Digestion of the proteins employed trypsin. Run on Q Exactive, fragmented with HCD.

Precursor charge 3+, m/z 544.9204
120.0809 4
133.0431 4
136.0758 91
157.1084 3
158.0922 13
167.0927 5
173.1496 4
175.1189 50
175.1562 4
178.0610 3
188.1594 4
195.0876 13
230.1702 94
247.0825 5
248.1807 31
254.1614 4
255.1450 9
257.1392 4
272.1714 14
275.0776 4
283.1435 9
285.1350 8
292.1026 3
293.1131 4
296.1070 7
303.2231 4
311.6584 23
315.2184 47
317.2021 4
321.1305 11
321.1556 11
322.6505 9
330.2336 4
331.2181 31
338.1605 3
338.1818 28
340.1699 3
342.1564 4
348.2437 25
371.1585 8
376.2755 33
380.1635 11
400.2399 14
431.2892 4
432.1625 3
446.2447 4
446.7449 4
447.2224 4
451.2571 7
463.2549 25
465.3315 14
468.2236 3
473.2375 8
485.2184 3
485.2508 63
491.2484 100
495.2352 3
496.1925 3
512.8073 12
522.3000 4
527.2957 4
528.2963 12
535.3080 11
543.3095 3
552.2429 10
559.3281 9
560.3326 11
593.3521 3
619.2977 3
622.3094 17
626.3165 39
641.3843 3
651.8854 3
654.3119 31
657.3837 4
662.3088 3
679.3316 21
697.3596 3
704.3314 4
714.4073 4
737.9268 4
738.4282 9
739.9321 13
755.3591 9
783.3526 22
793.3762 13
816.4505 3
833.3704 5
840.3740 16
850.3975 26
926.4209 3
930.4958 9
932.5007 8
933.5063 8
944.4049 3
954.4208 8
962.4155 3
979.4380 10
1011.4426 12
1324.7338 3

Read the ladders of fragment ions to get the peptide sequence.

Neutral mass 1631.739 Da (precursor m/z 544.9204, 3+).

y series, C-terminal residue first, counted from water plus a proton (19.018):
y1 175.1189: +156.1011 = R
y2 338.1818: +163.0629 = Y
y3 485.2508: +147.0690 = F
y4 622.3094: +137.0586 = H
y5 679.3316: +57.0222 = G
y6 793.3762: +114.0446 = N
y7 850.3975: +57.0213 = G
y8 979.4380: +129.0405 = E
How far from the last y ion to MH+? 653.31 = a gap, left open

With a proton (1.007) as the starting point, the b ladder from the N-terminus reads:
b1 331.2181: +330.2108 = T with the terminal +229.16
b2 491.2484: +160.0303 = C(+57.02)
b3 654.3119: +163.0635 = Y
b4 783.3526: +129.0407 = E
b5 840.3740: +57.0214 = G
b6 954.4208: +114.0468 = N
b7 1011.4426: +57.0218 = G

The matched peptide reads (tmt)-TC(cam)YEGNGHFYR and has a calculated mass of 1631.735 Da.

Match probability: 99%
Fragment matches:
- immonium F, 120.0809
- immonium C(cam), 133.0431
- immonium Y, 136.0758
- y1-H2O, 157.1084
- y1-NH3, 158.0922
- GH-CO internal, 167.0927
- y1, 175.1189
- GH internal, 195.0876
- intact tag, 230.1702
- HF-CO internal, 257.1392
- HF internal, 285.1350
- YE internal, 293.1131
- a1, 303.2231
- y4++, 311.6584
- y2-NH3, 321.1556
- b1, 331.2181
- y2, 338.1818
- y5++, 340.1699
- GHF internal, 342.1564
- a2, 463.2549
- y3-NH3, 468.2236
- b2-H2O, 473.2375
- y3, 485.2508
- b2, 491.2484
- y4, 622.3094
- a3, 626.3165
- b3, 654.3119
- y5-NH3, 662.3088
- y5, 679.3316
- a4, 755.3591
- b4, 783.3526
- y6, 793.3762
- y7-NH3, 833.3704
- b5, 840.3740
- y7, 850.3975
- a6, 926.4209
- b6, 954.4208
- y8-NH3, 962.4155
- y8, 979.4380
- b7, 1011.4426